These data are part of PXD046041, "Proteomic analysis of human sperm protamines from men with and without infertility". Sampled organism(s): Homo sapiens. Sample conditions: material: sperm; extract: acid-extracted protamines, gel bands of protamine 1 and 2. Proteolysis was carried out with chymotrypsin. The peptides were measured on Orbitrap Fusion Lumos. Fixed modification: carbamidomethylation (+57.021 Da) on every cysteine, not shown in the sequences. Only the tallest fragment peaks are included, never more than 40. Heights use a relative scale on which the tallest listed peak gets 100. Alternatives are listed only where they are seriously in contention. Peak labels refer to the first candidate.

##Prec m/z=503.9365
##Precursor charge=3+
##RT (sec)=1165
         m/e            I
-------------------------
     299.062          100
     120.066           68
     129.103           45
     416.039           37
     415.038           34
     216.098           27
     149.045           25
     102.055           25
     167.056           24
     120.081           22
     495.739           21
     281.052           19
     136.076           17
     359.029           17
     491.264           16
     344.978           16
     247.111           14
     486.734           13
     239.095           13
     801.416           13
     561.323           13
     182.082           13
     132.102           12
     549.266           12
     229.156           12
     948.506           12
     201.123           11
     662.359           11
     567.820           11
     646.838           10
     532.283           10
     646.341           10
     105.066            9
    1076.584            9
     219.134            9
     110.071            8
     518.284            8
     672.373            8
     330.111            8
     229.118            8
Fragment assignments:
  102.055 y1-H2O
  120.066 y1
  120.081 Imm-F
  201.123 y2-H2O
  216.098 b2
  219.134 y2
  491.264 b4
  532.283 b9 2+
  646.341 b11 2+
  646.838 b11 2+ isotope
  672.373 int. PKAEFV
Potential peptides:
- SQKFPKAEFVEVT: 90%
Molecular formula: C70H108N16O21
Share of listed intensity explained: 28%
Backbone bonds with an ion: 5 of 12
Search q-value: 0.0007
Neutral mass: 1508.788 Da
Termini: one end was not made by the enzyme